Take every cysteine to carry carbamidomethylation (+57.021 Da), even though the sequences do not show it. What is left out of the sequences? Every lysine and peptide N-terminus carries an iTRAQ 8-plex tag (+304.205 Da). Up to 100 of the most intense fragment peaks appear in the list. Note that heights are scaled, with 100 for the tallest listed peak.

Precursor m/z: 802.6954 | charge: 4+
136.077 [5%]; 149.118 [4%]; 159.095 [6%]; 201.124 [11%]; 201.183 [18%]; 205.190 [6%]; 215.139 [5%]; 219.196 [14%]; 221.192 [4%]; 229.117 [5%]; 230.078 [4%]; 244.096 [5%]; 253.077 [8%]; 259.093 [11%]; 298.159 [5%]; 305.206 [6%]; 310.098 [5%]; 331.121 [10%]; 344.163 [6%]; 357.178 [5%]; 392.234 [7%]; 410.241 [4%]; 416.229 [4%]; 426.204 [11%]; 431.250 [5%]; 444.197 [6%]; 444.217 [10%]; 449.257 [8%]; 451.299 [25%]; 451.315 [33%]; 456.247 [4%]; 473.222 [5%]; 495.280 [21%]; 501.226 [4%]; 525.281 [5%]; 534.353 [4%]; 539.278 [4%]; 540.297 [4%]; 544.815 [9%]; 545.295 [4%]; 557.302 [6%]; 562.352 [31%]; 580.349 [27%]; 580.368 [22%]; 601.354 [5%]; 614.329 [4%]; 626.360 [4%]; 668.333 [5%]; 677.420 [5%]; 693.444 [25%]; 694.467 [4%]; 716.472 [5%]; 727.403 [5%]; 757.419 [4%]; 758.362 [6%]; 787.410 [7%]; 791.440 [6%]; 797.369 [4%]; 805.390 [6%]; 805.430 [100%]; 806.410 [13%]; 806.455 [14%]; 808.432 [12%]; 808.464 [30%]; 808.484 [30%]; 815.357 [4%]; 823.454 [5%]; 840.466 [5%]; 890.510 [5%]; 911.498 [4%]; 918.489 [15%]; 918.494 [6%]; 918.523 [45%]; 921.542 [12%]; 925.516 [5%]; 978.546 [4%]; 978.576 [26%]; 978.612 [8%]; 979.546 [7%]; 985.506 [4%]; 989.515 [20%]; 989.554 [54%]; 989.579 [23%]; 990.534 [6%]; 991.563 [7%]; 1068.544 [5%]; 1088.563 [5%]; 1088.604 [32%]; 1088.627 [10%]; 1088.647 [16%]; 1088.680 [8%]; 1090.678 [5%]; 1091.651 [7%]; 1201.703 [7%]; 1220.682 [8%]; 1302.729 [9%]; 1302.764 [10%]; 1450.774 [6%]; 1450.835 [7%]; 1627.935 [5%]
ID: SGLQDLAVLTGGDLITEELGLN[Deamidated]LEK
Est. probability: 99%
Modified residues: deamidation on N22
Elemental formula: C127[13C]14H239N33[15N]2O48
Explained intensity: 45%
Bond coverage: 16 of 24
Precursor neutral mass: 3206.752 Da
Ion assignments:
  805.430 b5
  989.554 b7
  918.523 b6
  451.315 y1
  562.352 b3
  808.464 y4
  978.576 y6
  693.444 y3
  580.368 y2
  921.542 y5
  201.124 internal-DL-CO
  259.093 internal-EE
  1302.764 b10
  1088.627 b8
  331.121 internal-TGGD
  1220.682 y8
  1201.703 b9
  1091.651 y7
  787.410 b5-H2O
  1450.774 y10
  791.440 y4-NH3
  229.117 internal-DL
  473.222 internal-ITEE
  215.139 internal-LT
  357.178 internal-LQD
  431.250 b2-H2O
  534.353 a3
  230.078 internal-GGD

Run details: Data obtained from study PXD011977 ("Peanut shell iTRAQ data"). The specimen is from Arachis hypogaea. The sample: run type: fraction series; material: shell; extract: high-pH reversed-phase peptide fraction; itraq channels: mixed treatment conditions. Protease: trypsin. The peptides were measured on TripleTOF 5600.